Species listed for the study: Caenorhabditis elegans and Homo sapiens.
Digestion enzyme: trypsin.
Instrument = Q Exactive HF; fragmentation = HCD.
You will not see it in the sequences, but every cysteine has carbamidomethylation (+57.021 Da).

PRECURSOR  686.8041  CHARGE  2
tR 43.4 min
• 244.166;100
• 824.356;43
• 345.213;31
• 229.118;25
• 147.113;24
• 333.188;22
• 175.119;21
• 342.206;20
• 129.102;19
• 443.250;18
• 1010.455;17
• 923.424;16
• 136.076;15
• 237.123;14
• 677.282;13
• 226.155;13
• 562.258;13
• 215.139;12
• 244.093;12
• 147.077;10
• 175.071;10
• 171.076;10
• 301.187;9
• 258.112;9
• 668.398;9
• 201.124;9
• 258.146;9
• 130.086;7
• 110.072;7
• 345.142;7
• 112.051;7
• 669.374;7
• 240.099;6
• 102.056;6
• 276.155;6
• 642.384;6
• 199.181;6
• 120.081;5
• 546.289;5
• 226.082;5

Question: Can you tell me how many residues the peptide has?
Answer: The peptide has 13 residues.

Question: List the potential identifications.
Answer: SSSTSVFDNDGTR
How sure: secure, 99%
Other contenders: none

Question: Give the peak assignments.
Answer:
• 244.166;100 [unknown]
• 824.356;43 [y7]
• 345.213;31 [unknown]
• 229.118;25 [unknown]
• 147.113;24 [unknown]
• 333.188;22 [y3]
• 175.119;21 [y1]
• 342.206;20 [unknown]
• 129.102;19 [unknown]
• 443.250;18 [unknown]
• 1010.455;17 [y9]
• 923.424;16 [y8]
• 136.076;15 [unknown]
• 237.123;14 [unknown]
• 677.282;13 [y6]
• 226.155;13 [unknown]
• 562.258;13 [y5]
• 215.139;12 [unknown]
• 244.093;12 [b3-H2O]
• 147.077;10 [a2]
• 175.071;10 [b2]
• 171.076;10 [unknown]
• 301.187;9 [unknown]
• 258.112;9 [unknown]
• 668.398;9 [unknown]
• 201.124;9 [unknown]
• 258.146;9 [unknown]
• 130.086;7 [unknown]
• 110.072;7 [unknown]
• 345.142;7 [b4-H2O]
• 112.051;7 [unknown]
• 669.374;7 [unknown]
• 240.099;6 [unknown]
• 102.056;6 [unknown]
• 276.155;6 [unknown]
• 642.384;6 [unknown]
• 199.181;6 [unknown]
• 120.081;5 [immonium F]
• 546.289;5 [unknown]
• 226.082;5 [unknown]

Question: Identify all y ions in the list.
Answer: y1, y3, y5, y6, y7, y8 and y9.

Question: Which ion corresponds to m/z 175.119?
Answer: The signal at m/z 175.119 is annotated y1: the last residue (R), charge 1+.